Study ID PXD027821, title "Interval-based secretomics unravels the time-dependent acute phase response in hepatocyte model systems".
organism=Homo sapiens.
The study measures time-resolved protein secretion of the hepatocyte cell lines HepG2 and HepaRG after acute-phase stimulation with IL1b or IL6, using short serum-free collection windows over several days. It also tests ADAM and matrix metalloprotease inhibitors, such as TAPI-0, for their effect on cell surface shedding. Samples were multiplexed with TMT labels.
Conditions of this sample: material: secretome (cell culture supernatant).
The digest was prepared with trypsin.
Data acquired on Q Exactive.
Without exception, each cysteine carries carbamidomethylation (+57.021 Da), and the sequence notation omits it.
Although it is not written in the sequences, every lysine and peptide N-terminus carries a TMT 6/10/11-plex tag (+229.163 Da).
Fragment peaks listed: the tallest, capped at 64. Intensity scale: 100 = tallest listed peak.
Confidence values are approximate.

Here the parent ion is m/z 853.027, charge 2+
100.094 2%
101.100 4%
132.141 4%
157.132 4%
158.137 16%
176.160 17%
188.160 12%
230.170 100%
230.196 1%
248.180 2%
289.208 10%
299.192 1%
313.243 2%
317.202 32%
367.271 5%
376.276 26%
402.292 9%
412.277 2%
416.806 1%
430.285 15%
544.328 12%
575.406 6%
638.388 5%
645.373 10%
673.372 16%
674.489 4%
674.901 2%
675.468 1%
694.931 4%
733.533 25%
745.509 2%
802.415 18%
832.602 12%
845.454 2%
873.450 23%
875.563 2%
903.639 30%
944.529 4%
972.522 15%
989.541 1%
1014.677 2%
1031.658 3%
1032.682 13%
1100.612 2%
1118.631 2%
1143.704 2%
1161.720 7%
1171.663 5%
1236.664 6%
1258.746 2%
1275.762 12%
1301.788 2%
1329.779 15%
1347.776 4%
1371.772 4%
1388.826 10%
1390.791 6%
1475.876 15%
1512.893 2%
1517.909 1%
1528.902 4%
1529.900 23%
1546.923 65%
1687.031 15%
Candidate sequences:
  SLNEEAVKK	99%
PTMs: only the fixed ones
Molecular formula: C67[13C]12H136N15[15N]3O22
Calculated mass: 1704.0390 Da
Matched intensity: 63%
Bond coverage: 8 of 8
Organism: Homo sapiens
Observed mass: 1704.039 Da
Marked peaks:
100.094 2% = unknown
101.100 4% = unknown
132.141 4% = unknown
157.132 4% = unknown
158.137 16% = unknown
176.160 17% = unknown
188.160 12% = unknown
230.170 100% = intact tag
230.196 1% = unknown
248.180 2% = unknown
289.208 10% = a1
299.192 1% = unknown
313.243 2% = unknown
317.202 32% = b1
367.271 5% = unknown
376.276 26% = y1
402.292 9% = a2
412.277 2% = b2-H2O
416.806 1% = unknown
430.285 15% = b2
544.328 12% = b3
575.406 6% = unknown
638.388 5% = y7^2
645.373 10% = a4
673.372 16% = b4
674.489 4% = unknown
674.901 2% = unknown
675.468 1% = unknown
694.931 4% = y8^2
733.533 25% = y2
745.509 2% = unknown
802.415 18% = b5
832.602 12% = y3
845.454 2% = a6
873.450 23% = b6
875.563 2% = unknown
903.639 30% = y4
944.529 4% = a7
972.522 15% = b7
989.541 1% = unknown
1014.677 2% = y5-H2O
1031.658 3% = unknown
1032.682 13% = y5
1100.612 2% = unknown
1118.631 2% = unknown
1143.704 2% = y6-H2O
1161.720 7% = y6
1171.663 5% = unknown
1236.664 6% = unknown
1258.746 2% = y7-NH3
1275.762 12% = y7
1301.788 2% = a8
1329.779 15% = b8
1347.776 4% = unknown
1371.772 4% = unknown
1388.826 10% = unknown
1390.791 6% = unknown
1475.876 15% = unknown
1512.893 2% = unknown
1517.909 1% = unknown
1528.902 4% = unknown
1529.900 23% = unknown
1546.923 65% = unknown
1687.031 15% = unknown